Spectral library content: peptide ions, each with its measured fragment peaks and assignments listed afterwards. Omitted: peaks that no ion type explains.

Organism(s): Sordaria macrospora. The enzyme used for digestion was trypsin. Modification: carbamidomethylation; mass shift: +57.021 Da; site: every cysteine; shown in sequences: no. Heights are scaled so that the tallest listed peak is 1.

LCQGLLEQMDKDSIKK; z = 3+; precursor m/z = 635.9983
133.043[0.19] (imm C(cam)),
147.113[0.48] (y(1)),
246.126[0.44] (a(2)),
274.121[1.00] (b(2)),
275.207[0.39] (y(2)),
299.171[0.36] (internal QGL),
346.119[0.20] (internal CQG),
459.201[0.19] (b(4)),
475.321[0.33] (y(4)),
590.354[0.19] (y(5)),
667.853[0.16] (y(11)^2+),
718.444[0.31] (y(6)),
744.392[0.16] (y(13)-17^2+),
752.911[0.34] (y(13)^2+),
807.932[0.08] (y(14)-18^2+),
816.931[0.11] (y(14)^2+),
833.472[0.39] (y(7)),
964.511[0.46] (y(8)),
1092.576[0.27] (y(9)),
1203.606[0.08] (y(10)-18),
1221.612[0.30] (y(10)),
1334.695[0.11] (y(11)),
1775.874[0.16] (y(15)-17)
Confidence: 0.99

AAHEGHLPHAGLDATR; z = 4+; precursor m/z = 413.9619
143.081[0.07] (b(2)),
158.092[0.07] (y(1)-17),
175.119[0.25] (y(1)),
181.109[0.04] (internal AH-28),
195.088[0.07] (internal GH),
207.124[0.44] (internal PH-28),
209.103[0.16] (internal AH),
235.119[0.29] (internal PH),
259.140[0.08] (y(2)-17),
262.130[0.05] (b(3)-18),
267.109[0.09] (internal HE),
276.166[0.25] (y(2)),
280.141[0.11] (b(3)),
302.135[0.07] (b(6)^2+),
306.119[0.06] (internal HEG-18),
308.161[0.11] (y(6)-17^2+),
317.490[0.06] (b(9)^3+),
324.130[0.13] (internal HEG),
329.191[0.03] (y(3)-18),
341.167[0.06] (b(10)^3+),
347.204[0.78] (y(3)),
358.677[0.06] (b(7)^2+),
360.177[0.05] (b(11)^3+),
363.178[0.06] (internal PHAG),
409.181[0.05] (b(4)),
461.189[0.10] (internal HEGH),
462.231[1.00] (y(4)),
466.203[0.07] (b(5)),
475.733[0.21] (b(9)^2+),
539.763[0.15] (b(11)^2+),
591.290[0.08] (internal PHAGLD),
603.265[0.31] (b(6)),
632.339[0.60] (y(6)),
688.351[0.10] (a(7)),
703.376[0.66] (y(7)),
716.350[0.35] (b(7)),
840.432[0.35] (y(8)),
937.487[0.41] (y(9))
Confidence: 0.99

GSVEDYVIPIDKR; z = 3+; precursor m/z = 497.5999
117.066[0.06] (a(2)),
136.076[0.09] (imm Y),
145.061[0.06] (b(2)),
175.119[0.07] (y(1)),
201.123[0.04] (internal VE-28),
226.118[0.09] (b(3)-18),
227.066[0.02] (internal ED-18),
229.117[0.04] (internal VE),
235.144[0.02] (internal YV-28),
244.129[0.02] (b(3)),
245.076[0.06] (internal ED),
251.102[0.06] (internal DY-28),
263.139[0.05] (internal YV),
279.097[0.10] (internal DY),
303.213[0.35] (y(2)),
314.692[0.15] (y(5)^2+),
326.170[0.02] (internal PID),
344.144[0.04] (internal VED),
371.235[0.03] (y(6)^2+),
378.165[0.09] (internal DYV),
390.129[0.04] (internal EDY-18),
408.139[0.14] (internal EDY),
418.240[0.04] (y(3)),
470.187[0.01] (b(5)-18),
502.301[0.02] (y(8)^2+),
507.207[0.11] (internal VEDY),
531.323[0.04] (y(4)),
611.355[0.03] (y(5)-17),
615.327[0.02] (y(10)-18^2+),
624.333[0.04] (y(10)^2+),
628.376[1.00] (y(5)),
633.254[0.03] (b(6)-18),
651.258[0.01] (b(6)),
732.317[0.03] (b(7)-18),
741.460[0.31] (y(6)),
840.530[0.13] (y(7)),
1003.589[0.04] (y(8)),
1118.612[0.07] (y(9))
Confidence: 0.99